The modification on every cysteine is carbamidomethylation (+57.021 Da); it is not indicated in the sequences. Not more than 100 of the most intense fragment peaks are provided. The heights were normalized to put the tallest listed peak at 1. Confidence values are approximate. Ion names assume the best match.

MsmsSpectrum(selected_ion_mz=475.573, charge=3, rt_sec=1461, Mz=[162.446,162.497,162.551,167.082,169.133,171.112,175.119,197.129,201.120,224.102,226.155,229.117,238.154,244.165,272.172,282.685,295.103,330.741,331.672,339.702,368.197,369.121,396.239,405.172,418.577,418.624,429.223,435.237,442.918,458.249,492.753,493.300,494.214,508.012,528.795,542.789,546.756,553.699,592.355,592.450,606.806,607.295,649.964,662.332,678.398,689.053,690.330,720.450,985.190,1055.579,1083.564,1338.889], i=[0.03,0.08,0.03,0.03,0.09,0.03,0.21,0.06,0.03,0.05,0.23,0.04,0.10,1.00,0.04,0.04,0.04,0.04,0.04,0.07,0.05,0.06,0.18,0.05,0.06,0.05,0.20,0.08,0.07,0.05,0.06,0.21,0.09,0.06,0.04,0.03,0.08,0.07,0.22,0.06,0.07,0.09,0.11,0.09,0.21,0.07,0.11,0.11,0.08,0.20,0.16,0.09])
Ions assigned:
- y2 +PK, 244.17
- y5 +S[+79.9663]PV, 607.30
- y6^2 +K, 368.20
- b2 +GL, 171.11
- b4 +RS[+79.9663], 494.21
- b6 +PV, 690.33
- y2-H2O, 226.16
- b4-H3PO4, 396.24
- b6-H3PO4, 592.36
- b7-H3PO4, 720.45
- b9-H3PO4^2, 492.75
- b10-H3PO4, 1083.56
- precursor-H3PO4^3, 442.92
Leading candidate: GLRS[+79.9663]PVKS[+79.9663]PVPK
Match confidence: 0.99
Could also be: n/a
Modifications: phosphorylation on S4 and phosphorylation on S8
Molecular formula: C57H103N17O21P2
Intensity explained: 44%
Protein: PDZ and LIM domain protein 4 (LOC113063913, A0A6P6M082)
Residues the ladder does not order: G1-L2, R3-S4, P5-V6, S8-V10, P11-K12

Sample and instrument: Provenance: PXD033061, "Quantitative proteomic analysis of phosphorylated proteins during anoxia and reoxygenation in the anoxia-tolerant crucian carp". Derived from Carassius carassius. The sample: material: brain; extract: phosphopeptides (TiO2 enrichment). The digestion used trypsin. The experiment used Q Exactive as its mass spectrometer.